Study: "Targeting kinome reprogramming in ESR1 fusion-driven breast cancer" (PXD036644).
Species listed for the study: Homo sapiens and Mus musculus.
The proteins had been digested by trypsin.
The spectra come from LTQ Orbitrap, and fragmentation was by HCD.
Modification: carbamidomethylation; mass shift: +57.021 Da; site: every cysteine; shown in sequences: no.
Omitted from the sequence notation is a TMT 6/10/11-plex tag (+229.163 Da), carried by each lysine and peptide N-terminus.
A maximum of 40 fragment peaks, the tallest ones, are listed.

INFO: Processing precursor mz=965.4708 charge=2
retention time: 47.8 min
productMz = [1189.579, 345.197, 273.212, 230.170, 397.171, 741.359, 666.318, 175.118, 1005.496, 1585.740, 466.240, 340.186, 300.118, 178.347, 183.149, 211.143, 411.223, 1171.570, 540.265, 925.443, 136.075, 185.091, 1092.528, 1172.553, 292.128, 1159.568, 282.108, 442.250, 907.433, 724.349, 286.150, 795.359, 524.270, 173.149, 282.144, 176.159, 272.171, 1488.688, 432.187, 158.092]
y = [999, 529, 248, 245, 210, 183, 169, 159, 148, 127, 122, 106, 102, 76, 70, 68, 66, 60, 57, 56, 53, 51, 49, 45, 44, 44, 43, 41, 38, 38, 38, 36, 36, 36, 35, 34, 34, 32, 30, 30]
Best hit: DPPSDPSPLEAEYQR
Confidence: almost certain, 99%
Theoretical neutral mass: 1928.9319 Da | Mass error: -2.5 ppm | Intensity explained: 88% | Cleavages seen: 9 of 14 | Source protein: Receptor-type tyrosine-protein phosphatase C (Ptprc, P06800) | Location: 925-939
What each peak is: immonium Y at 136.075, y1-NH3+ at 158.092, y1+ at 175.118, int(PL-CO) at 183.149, int(PS) at 185.091, int(PL) at 211.143, cleaved tag at 230.170, int(PSD-H2O) at 282.108, int(PPS) at 282.144, y2-NH3+ at 286.150, int(YQ) at 292.128, int(PSD) at 300.118, int(PLE) at 340.186, b1+ at 345.197, int(PPSD) at 397.171, int(PLEA) at 411.223, b2+ at 442.250, y3+ at 466.240, int(PSPLE) at 524.270, int(PLEAE) at 540.265, y5+ at 666.318, b5+ at 741.359, y6+ at 795.359, b7-H2O+ at 907.433, b7+ at 925.443, y8+ at 1005.496, y9+ at 1092.528, y10-H2O+ at 1171.570, y10-NH3+ at 1172.553, y10+ at 1189.579, y13+ at 1488.688, y14+ at 1585.740